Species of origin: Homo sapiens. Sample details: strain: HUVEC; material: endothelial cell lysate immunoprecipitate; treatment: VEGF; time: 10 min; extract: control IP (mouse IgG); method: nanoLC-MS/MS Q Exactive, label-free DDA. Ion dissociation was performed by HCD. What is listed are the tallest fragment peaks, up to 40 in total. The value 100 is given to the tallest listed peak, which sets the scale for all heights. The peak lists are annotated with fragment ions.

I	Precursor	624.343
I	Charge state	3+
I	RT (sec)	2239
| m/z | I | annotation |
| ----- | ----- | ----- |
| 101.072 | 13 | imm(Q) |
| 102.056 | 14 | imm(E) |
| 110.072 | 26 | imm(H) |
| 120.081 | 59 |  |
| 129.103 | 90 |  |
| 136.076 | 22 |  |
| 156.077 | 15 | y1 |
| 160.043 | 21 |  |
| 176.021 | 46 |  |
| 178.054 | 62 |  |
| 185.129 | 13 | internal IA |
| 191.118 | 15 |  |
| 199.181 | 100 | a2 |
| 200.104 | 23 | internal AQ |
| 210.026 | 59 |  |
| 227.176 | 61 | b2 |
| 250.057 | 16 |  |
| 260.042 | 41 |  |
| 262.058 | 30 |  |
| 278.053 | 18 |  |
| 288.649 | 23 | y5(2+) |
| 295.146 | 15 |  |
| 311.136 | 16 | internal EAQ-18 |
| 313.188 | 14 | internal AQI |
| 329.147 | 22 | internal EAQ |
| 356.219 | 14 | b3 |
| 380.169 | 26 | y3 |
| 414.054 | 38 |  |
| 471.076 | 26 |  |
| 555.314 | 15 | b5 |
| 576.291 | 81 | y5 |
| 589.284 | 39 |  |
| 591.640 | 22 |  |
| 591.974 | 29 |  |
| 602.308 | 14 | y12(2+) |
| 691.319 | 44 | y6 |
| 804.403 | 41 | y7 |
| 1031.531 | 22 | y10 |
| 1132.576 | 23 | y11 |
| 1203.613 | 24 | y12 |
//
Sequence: LLEAQIATGGIIDPVHSH (confident, 99%)